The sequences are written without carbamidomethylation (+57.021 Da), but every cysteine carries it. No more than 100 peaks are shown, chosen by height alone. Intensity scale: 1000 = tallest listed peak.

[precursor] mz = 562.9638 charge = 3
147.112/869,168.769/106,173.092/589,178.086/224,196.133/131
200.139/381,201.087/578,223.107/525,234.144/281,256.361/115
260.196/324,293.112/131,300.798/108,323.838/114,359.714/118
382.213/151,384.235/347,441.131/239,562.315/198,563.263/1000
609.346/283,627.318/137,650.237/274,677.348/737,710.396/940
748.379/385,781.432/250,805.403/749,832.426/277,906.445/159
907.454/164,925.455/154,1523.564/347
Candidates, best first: {"NLRPQTATGADTNLSK": "almost certain, 99%"}
Modifications: none | Calculated mass: 1685.8697 Da | Error: -0.1 ppm | Intensity explained: 55% | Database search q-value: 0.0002 | From protein: NOT2/NOT3/NOT5 C-terminal domain-containing protein (tag-153, H2L031) | Location: 35-50 | Precursor neutral mass: 1685.870 Da
Peak assignments: y1+ = 147.11; int. TA = 173.09; a2+ = 200.14; y2+ = 234.14; b7-H2O++ = 382.21; b3+ = 384.24; b5+ = 609.35; y6+ = 677.35; b6+ = 710.40; y7+ = 748.38; b7+ = 781.43; y8+ = 805.40; y9+ = 906.45; y9+ isotope = 907.45

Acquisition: The specimen is from Caenorhabditis elegans. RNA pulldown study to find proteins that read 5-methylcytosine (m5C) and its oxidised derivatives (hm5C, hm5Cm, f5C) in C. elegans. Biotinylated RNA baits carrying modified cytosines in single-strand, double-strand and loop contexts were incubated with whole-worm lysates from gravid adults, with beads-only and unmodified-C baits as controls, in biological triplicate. The sample: material: whole worm lysate, RNA bait pulldown; time: gravid adult; medium: NGM plates with E. coli HB101. enzyme=trypsin. The instrument used was Q Exactive. Charge deconvolution was applied to those fragments whose charge was readable.